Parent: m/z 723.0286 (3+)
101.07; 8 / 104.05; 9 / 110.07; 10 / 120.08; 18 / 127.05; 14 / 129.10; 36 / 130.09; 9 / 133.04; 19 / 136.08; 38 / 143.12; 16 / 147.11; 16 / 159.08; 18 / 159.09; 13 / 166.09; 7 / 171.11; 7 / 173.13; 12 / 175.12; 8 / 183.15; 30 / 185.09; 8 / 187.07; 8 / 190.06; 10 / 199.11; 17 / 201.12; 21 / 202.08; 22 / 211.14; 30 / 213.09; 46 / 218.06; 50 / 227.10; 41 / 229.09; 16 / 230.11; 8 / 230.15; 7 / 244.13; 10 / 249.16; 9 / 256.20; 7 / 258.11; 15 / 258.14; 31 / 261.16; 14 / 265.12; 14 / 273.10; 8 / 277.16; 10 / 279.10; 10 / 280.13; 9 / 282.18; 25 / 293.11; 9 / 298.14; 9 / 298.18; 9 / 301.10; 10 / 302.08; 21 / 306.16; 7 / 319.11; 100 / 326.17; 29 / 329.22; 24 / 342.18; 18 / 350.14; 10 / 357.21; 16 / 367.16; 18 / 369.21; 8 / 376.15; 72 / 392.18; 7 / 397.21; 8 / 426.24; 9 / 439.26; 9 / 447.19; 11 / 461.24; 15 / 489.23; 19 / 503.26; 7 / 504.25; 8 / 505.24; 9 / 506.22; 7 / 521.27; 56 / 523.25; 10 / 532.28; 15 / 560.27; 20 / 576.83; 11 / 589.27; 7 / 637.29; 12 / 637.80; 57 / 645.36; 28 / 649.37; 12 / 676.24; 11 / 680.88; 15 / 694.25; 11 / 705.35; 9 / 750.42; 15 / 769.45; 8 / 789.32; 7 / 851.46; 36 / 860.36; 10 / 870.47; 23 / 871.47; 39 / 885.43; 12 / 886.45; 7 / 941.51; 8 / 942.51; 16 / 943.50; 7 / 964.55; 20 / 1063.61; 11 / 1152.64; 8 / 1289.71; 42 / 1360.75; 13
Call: C[Carbamidomethyl]GTPDYIAPEVITTKPYNK [confident, 99%]
PTMs: carbamidomethylation on C1
Calculated monoisotopic mass: 2166.0667 Da
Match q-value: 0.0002
Protein match: cAMP-dependent protein kinase type 2 (TPK2, P06245)
Protein positions: 226-244
Taxon: Saccharomyces cerevisiae
Fragment matches: b3 at 319.11, internal-PDY at 376.15, y4 at 521.27, b2 at 218.06, y11 at 1289.71, immonium Y at 136.08, y1-H2O at 129.10, y7 at 851.46, internal-PEV at 326.17, y11 2+ at 645.36, internal-IAP at 282.18, internal-PDYIA at 560.27, y8 at 964.55, internal-PDYI at 489.23, a1 at 133.04, y1 at 147.11, y12 2+ at 680.88, y6 at 750.42, y2 at 261.16, y12 at 1360.75, y5 at 649.37, y9 at 1063.61, b6 at 694.25, b6-H2O at 676.24, b8-H2O at 860.36, y2-NH3 at 244.13, b3-H2O at 301.10, a2 at 190.06, y1-NH3 at 130.09, internal-APE at 298.14, y7 2+ at 426.24, internal-PEVI at 439.26, internal-APE-H2O at 280.13, internal-APEV at 397.21, y4-NH3 at 504.25, internal-DYI at 392.18, y4-H2O at 503.26, b7-H2O at 789.32

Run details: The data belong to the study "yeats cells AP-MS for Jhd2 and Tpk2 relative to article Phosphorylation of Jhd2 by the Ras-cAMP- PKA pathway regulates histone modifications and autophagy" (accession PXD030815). The sample derives from Saccharomyces cerevisiae. The study asks how glucose availability, via the Ras-cAMP-PKA pathway, regulates histone H3K4 trimethylation through phosphorylation of the demethylase Jhd2 by the PKA subunit Tpk2. Affinity purification-mass spectrometry of tagged Jhd2 and Tpk2 from yeast was used to find interacting proteins and to map Jhd2 phosphorylation sites (S321, S340). Protein digestion was performed with trypsin. The mass spectrometer used was Q Exactive HF, with HCD as the fragmentation method.